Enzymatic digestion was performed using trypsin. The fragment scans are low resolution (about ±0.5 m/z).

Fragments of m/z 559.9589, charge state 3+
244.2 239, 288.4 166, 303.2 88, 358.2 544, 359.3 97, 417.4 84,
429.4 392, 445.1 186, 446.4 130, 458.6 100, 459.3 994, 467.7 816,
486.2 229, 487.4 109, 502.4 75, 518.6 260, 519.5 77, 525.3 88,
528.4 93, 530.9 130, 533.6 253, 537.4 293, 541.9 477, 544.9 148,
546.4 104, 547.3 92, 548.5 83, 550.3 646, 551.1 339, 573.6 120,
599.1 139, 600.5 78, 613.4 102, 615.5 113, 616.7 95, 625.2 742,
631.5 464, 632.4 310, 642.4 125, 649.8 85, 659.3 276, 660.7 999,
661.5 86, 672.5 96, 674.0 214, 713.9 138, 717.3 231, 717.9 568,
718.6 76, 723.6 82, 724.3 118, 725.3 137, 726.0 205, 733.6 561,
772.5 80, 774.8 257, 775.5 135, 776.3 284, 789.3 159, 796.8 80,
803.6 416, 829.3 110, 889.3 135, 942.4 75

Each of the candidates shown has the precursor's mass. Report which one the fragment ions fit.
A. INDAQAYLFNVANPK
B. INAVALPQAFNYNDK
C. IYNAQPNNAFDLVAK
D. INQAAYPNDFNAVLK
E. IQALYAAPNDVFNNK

INDAQAYLFNVANPK, labeled A.

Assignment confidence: firm
Fragment assignments: y2+ = 244.2, y3+ = 358.2, y3+ M+1 = 359.3, y4+ = 429.4, y5+ = 528.4, y9++ = 533.6, b6+ = 613.4, b11++ = 625.2, y6+ = 642.4, b12++ = 660.7, b13++ = 717.9, y13++ = 726.0, b7+ = 776.3, y7+ = 789.3, b8+ = 889.3